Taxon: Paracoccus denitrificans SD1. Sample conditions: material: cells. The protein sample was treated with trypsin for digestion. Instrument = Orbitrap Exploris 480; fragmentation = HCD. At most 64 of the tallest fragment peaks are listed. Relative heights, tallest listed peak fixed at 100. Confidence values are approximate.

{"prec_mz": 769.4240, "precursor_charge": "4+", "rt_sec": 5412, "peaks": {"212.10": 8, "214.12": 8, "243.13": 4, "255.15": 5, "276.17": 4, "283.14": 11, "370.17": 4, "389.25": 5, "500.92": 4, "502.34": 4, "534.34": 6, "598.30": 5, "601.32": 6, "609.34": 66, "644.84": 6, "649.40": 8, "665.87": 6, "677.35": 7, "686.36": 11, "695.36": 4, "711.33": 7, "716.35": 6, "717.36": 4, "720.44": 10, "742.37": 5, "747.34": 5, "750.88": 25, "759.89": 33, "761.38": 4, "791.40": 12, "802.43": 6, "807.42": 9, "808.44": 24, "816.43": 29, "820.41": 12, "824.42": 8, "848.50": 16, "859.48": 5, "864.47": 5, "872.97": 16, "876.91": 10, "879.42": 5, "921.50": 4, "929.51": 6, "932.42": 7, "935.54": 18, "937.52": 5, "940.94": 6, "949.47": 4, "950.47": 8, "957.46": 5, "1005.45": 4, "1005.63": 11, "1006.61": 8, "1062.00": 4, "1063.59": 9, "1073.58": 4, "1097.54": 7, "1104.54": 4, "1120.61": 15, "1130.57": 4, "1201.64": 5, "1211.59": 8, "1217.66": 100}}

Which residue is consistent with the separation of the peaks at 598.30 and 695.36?
They sit 97.06 apart, and that matches proline (P) (residue mass 97.05).

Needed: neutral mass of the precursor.
3073.667 Da, which is the difference m/z − 1.00728 multiplied by 4.

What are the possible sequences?
QANQRPLPPAGASTELIIPGGASGAAFLITR
Match probability: 99%

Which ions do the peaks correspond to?
212.10 is int PGG; 243.13 is int EL; 276.17 is y2; 283.14 is int PGGA; 370.17 is int PGGAS; 389.25 is y3; 502.34 is y4; 598.30 is b5; 601.32 is b12++; 609.34 is y13++; 644.84 is b13++; 649.40 is y5; 665.87 is y14++; 677.35 is b6-H2O; 686.36 is b14-H2O++; 695.36 is b6; 720.44 is y6; 750.88 is b15-H2O++; 759.89 is b15++; 807.42 is b16-H2O++; 808.44 is b7; 816.43 is b16++; 848.50 is y8; 864.47 is b17-NH3++; 872.97 is b17++; 929.51 is b18++; 935.54 is y9; 937.52 is y19++; 1063.59 is y11; 1073.58 is b10; 1120.61 is y12; 1201.64 is b12; 1217.66 is y13